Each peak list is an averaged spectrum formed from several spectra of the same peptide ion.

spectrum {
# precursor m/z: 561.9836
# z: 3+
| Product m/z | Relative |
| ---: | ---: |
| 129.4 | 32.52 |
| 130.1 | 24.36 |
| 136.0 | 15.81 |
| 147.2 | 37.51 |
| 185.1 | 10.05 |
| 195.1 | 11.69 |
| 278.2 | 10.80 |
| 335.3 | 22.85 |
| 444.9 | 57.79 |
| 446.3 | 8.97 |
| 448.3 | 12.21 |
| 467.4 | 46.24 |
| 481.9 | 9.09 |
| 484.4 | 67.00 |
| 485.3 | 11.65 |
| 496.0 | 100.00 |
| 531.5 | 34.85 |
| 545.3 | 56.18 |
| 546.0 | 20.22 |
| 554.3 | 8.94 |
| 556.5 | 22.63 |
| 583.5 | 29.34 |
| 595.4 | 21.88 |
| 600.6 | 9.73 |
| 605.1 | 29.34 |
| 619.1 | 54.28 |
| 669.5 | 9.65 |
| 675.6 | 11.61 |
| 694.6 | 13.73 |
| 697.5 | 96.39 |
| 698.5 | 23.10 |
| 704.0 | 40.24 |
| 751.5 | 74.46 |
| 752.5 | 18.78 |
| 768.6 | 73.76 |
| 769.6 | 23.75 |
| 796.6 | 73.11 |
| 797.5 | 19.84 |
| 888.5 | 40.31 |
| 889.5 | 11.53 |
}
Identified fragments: 130.1 is y1-NH3 | 147.2 is y1 | 185.1 is b3++ | 278.2 is y2 | 335.3 is y3 | 444.9 is y8++ | 448.3 is y4 | 467.4 is b8++ | 484.4 is b4 | 485.3 is b4 isotope | 496.0 is b9++ | 545.3 is b10++ | 583.5 is b5 | 595.4 is y5 | 619.1 is b11++ | 669.5 is a6 | 675.6 is b12++ | 694.6 is y6 | 697.5 is b6 | 698.5 is b6 isotope | 704.0 is b13++ | 751.5 is y7 | 752.5 is y7 isotope | 796.6 is b7 | 797.5 is b7 isotope | 888.5 is y8 | 889.5 is y8 isotope
Best match: RVLDVNVHGVFLGMK, probability 99%
Bonds covered: 12 of 14
Order not fixed by the main ion series: R1-L3

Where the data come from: Organism(s): Zea mays. Fragmented using HCD. Low-resolution MS/MS; allow 0.5 m/z on fragment masses.